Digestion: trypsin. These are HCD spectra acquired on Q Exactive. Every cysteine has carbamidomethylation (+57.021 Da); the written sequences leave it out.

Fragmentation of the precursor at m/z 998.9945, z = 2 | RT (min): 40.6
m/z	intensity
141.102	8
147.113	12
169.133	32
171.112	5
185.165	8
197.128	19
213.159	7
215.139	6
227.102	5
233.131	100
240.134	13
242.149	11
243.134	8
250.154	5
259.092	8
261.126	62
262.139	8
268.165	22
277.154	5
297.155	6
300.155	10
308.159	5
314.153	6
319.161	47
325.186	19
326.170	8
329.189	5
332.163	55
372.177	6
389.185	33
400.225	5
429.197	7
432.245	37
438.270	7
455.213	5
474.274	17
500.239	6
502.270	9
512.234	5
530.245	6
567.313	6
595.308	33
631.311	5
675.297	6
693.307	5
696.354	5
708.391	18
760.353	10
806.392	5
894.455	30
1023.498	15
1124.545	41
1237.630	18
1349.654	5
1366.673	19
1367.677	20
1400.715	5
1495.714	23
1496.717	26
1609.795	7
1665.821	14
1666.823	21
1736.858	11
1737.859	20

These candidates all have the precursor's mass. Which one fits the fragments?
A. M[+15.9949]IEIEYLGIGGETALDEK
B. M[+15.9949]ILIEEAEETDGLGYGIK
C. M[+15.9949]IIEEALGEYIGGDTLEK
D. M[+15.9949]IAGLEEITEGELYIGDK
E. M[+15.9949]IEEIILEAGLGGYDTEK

Candidate D. Looking at matched b and y ions, we get 3 for A, 3 for B, 4 for C, 20 for D and 3 for E.

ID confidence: 0.99
Assigned peaks:
mz,ion
147.113,y1+
262.139,y2+
319.161,y3+
432.245,y4+
595.308,y5+
708.391,y6+
894.455,y8+
1023.498,y9+
1124.545,y10+
1237.630,y11+
1366.673,y12+
1495.714,y13+
1665.821,y15+
1736.858,y16+
261.126,b2+
332.163,b3+
389.185,b4+
502.270,b5+
631.311,b6+
760.353,b7+
1349.654,y12-NH3+
197.128,b2-CH4SO+
268.165,b3-CH4SO+
314.153,b3-H2O+
325.186,b4-CH4SO+
438.270,b5-CH4SO+
567.313,b6-CH4SO+
696.354,b7-CH4SO+
233.131,a2+
474.274,a5+
171.112,internal-GL
215.139,internal-IT
242.149,internal-IAG
243.134,internal-LE
259.092,internal-EE
277.154,internal-LY
300.155,internal-GLE
372.177,internal-LEE
429.197,internal-GLEE
1367.677,y12+ M+1
1496.717,y13+ M+1
1666.823,y15+ M+1
1737.859,y16+ M+1